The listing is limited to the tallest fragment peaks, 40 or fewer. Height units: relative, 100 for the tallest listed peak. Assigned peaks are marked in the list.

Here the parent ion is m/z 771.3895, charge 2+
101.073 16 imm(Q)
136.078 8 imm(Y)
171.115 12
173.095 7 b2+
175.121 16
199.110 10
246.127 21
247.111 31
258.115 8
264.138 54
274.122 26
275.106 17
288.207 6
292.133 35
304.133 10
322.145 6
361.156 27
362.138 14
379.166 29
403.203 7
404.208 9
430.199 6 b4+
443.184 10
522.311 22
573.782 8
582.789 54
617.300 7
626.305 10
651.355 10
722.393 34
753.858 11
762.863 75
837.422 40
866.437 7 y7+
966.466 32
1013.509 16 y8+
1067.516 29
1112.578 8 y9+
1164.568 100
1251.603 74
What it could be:
1) TAQEVFDEAIQYK | 90%
Formula: C69H104N16O24
Calculated mass: 1540.7409 Da
Precursor mass error: +15.2 ppm
Explained intensity: 7%
Backbone bonds with an ion: 4 of 12
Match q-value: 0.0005
From protein: Pyruvate formate-lyase-activating enzyme (pflA, A0A1D2L398)
Position in protein: 54-66
Residues whose order the peaks leave open: T1-A2, Q3-E4, D7-K13
Likely also present: QYSPTEDAESFLR, 2+, precursor 771.87. Ions: y1+ 175.121, y2+ 288.207, b2+ 292.133, b3+ 379.166, y4+ 522.311, y5+ 651.355, y6+ 722.393, y7+ 837.422, y8+ 966.466, y9+ 1067.516, y10+ 1164.568, y11+ 1251.603

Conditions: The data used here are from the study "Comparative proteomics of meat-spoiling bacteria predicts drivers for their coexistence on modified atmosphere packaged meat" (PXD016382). The enzyme used for digestion was trypsin. Instrument: Q Exactive HF-X (fragmentation by HCD).